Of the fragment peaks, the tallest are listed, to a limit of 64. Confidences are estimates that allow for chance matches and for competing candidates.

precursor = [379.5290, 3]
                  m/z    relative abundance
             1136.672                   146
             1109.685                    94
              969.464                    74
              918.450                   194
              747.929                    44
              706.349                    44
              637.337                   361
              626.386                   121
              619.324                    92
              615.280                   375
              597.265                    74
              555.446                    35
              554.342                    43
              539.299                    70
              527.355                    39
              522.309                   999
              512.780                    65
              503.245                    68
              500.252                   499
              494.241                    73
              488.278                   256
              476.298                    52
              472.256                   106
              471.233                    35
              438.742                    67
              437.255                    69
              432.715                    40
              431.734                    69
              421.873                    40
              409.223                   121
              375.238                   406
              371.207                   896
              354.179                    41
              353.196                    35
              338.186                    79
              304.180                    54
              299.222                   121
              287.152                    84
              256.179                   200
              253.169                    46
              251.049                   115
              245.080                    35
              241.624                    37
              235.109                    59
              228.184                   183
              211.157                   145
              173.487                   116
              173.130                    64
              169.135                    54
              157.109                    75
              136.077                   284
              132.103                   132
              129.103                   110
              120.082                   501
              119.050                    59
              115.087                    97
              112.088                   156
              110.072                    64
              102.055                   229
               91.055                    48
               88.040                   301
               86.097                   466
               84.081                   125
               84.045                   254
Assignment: RVDEDFRSI
Confidence in the match: very high
Theoretical neutral mass: 1135.5622 Da | Cleavages seen: 7 of 8 | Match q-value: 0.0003 | Organism: Homo sapiens | Measured neutral mass: 1135.565 Da
Peak labels:
522.309 → y(4)
371.207 → b(3)
120.082 → immonium F
500.252 → b(4)
86.097 → immonium L/I
375.238 → y(3)
615.280 → b(5)
637.337 → y(5)
88.040 → immonium D
84.045 → immonium E-H2O
102.055 → immonium E
256.179 → b(2)
918.450 → b(7)
228.184 → a(2)
112.088 → immonium R-NH3
132.103 → y(1)
472.256 → a(4)
619.324 → y(5)-H2O
597.265 → b(5)-H2O
494.241 → b(8)-H2O^2+
503.245 → b(8)^2+
304.180 → FR internal
354.179 → b(3)-NH3
241.624 → b(4)-H2O^2+
353.196 → b(3)-H2O
245.080 → DE internal

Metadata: The origin of the sample is Homo sapiens. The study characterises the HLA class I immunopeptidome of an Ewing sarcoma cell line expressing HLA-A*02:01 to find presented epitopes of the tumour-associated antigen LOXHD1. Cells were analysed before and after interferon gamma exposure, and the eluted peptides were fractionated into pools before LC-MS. Conditions of this sample: run type: fraction series; strain: SK-N-MC expressing HLA-A*02:01; material: cells; health: Ewing sarcoma; treatment: untreated; extract: HLA class I peptides (bb7.2 immunoprecipitation); fraction: 7. The spectra come from peptides that were not subjected to protease digestion. Instrument: Orbitrap Fusion.